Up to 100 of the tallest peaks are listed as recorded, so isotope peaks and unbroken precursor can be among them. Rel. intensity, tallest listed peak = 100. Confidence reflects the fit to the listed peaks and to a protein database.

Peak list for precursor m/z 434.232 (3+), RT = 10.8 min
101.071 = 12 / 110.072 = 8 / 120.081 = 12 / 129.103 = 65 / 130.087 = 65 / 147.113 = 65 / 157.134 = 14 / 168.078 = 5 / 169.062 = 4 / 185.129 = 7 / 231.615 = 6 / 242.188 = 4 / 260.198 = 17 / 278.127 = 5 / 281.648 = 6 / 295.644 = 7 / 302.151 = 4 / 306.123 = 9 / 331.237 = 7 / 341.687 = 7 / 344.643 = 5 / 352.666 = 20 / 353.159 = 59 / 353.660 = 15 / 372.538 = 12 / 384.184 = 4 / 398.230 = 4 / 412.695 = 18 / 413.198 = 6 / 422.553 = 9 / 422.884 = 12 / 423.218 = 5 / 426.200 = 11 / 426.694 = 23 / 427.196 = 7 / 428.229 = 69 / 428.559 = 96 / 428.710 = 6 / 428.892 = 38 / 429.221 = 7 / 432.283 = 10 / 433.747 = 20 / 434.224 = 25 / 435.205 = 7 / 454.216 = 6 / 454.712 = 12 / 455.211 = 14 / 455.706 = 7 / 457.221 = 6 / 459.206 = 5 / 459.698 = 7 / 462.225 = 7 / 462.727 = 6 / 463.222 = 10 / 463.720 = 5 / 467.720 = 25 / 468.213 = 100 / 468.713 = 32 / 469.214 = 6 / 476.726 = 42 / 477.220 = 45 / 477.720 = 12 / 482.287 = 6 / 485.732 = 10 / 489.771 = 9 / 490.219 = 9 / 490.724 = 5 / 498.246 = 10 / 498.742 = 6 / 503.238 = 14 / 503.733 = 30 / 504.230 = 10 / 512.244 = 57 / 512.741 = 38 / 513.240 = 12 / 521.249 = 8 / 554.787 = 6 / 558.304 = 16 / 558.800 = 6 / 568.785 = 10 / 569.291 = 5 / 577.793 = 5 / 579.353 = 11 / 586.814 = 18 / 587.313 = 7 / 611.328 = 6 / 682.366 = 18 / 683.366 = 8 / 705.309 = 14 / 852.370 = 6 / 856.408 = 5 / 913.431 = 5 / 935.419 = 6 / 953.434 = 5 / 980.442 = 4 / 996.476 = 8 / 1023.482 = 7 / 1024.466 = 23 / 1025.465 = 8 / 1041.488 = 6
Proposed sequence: QGHRQDFTALK, probability 99%
PTMs: none; Chemical formula: C56H89N19O17; Theoretical neutral mass: 1299.6684 Da; Cleavages seen: 8 of 10; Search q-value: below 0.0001; Taxon: Nitratidesulfovibrio vulgaris; Neutral mass: 1299.674 Da
Explained peaks:
m/z 101.071: a1
m/z 110.072: imm H
m/z 120.081: imm F
m/z 129.103: y1-H2O
m/z 130.087: y1-NH3
m/z 147.113: y1
m/z 157.134: internal AL-CO
m/z 168.078: b2-H2O
m/z 169.062: b2-NH3
m/z 185.129: internal AL
m/z 231.615: b4-NH3++
m/z 242.188: y2-H2O
m/z 260.198: y2
m/z 295.644: b5-NH3++
m/z 306.123: b3-NH3
m/z 331.237: y3
m/z 352.666: b6-H2O++
m/z 353.159: b6-NH3++
m/z 353.660: b6-NH3++ M+1
m/z 372.538: y9+++
m/z 426.200: b7-H2O++
m/z 426.694: b7-NH3++
m/z 427.196: b7-NH3++ M+1
m/z 428.229: p-H2O+++
m/z 428.559: p-NH3+++
m/z 428.892: p-NH3+++ M+1
m/z 432.283: y4
m/z 462.225: b4-NH3
m/z 476.726: b8-H2O++
m/z 477.220: b8-NH3++
m/z 477.720: b8-NH3++ M+1
m/z 485.732: b8++
m/z 489.771: y8++
m/z 512.244: b9-H2O++
m/z 512.741: b9-H2O++ M+1
m/z 513.240: b9-H2O++ M+2
m/z 521.249: b9++
m/z 558.304: y9++
m/z 568.785: b10-H2O++
m/z 569.291: b10-H2O++ M+1
m/z 577.793: b10++
m/z 579.353: y5
m/z 586.814: y10++
m/z 587.313: y10++ M+1
m/z 705.309: b6-NH3
m/z 852.370: b7-NH3
m/z 953.434: b8-NH3
m/z 1023.482: b9-H2O
m/z 1024.466: b9-NH3
m/z 1025.465: b9-NH3 M+1
m/z 1041.488: b9

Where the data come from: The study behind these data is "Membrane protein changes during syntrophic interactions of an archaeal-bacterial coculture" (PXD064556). Organisms in this study: Nitratidesulfovibrio vulgaris str. Hildenborough and Methanococcus maripaludis S2. The sample: material: whole cells; medium: CCMA medium, anaerobic, 37 °C; time: stationary phase. The peptides come from proteins digested with trypsin. The instrument in this experiment was Orbitrap Exploris 480; ions were fragmented by HCD.